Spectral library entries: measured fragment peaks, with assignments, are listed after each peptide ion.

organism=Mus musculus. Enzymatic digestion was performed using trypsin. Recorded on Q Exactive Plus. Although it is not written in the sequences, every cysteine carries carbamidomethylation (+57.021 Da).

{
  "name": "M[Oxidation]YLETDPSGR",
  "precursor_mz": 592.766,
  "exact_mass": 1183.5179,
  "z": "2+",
  "peak_mz": [85.040, 86.097, 130.032, 136.075, 148.042, 148.075, 158.091, 174.091, 175.118, 219.112, 226.117, 232.139, 243.133, 247.107, 283.110, 287.137, 311.072, 311.105, 332.196, 342.180, 356.192, 360.191, 361.190, 398.212, 399.199, 406.181, 416.224, 424.189, 489.229, 524.241, 531.252, 560.754, 632.298, 743.326, 761.339, 783.402, 856.417, 874.424, 1037.477, 1047.462],
  "i": [17, 84, 18, 35, 13, 13, 12, 42, 20, 193, 55, 12, 18, 77, 490, 35, 16, 262, 30, 17, 14, 93, 14, 11, 51, 13, 1000, 211, 14, 79, 54, 27, 175, 56, 330, 12, 12, 308, 47, 51],
  "label": ["", "imm. L/I", "", "imm. Y", "", "", "y(1)-NH3", "", "y(1)", "", "", "y(2)", "LE internal", "b(2)-CH4SO", "a(2)", "", "", "b(2)", "", "", "", "b(3)-CH4SO", "", "y(4)-H2O", "y(4)-NH3", "b(3)-H2O", "y(4)", "b(3)", "b(4)-CH4SO", "", "y(5)", "", "y(6)", "y(7)-H2O", "y(7)", "", "y(8)-H2O", "y(8)", "y(9)", ""]
}
Certainty: 0.99

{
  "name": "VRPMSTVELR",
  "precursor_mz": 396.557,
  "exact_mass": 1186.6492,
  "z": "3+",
  "peak_mz": [84.045, 84.081, 86.097, 87.044, 102.055, 110.071, 120.081, 129.102, 130.086, 136.076, 143.118, 147.112, 158.092, 175.119, 204.639, 209.103, 210.109, 228.640, 239.150, 256.176, 260.197, 288.202, 304.176, 322.187, 354.203, 385.220, 399.234, 417.245, 419.242, 456.276, 470.334, 484.270, 516.314, 532.324, 553.291, 617.352, 644.352, 654.337, 668.369, 672.348],
  "i": [151, 317, 1000, 115, 102, 447, 77, 380, 335, 82, 90, 471, 94, 298, 257, 260, 898, 120, 173, 103, 177, 356, 166, 362, 80, 73, 83, 432, 97, 70, 122, 135, 212, 341, 144, 76, 106, 140, 96, 131],
  "label": ["imm. E-H2O", "", "imm. L/I", "", "imm. E", "", "b(2)-NH3 2+", "", "", "", "", "", "y(1)-NH3", "y(1)", "", "", "", "", "b(2)-NH3", "b(2)", "", "y(2)", "", "", "", "", "y(3)-H2O", "y(3)", "", "a(4)", "", "b(4)", "y(4)", "", "b(5)-H2O", "", "a(6)", "b(6)-H2O", "", "b(6)"]
}
Certainty: 0.99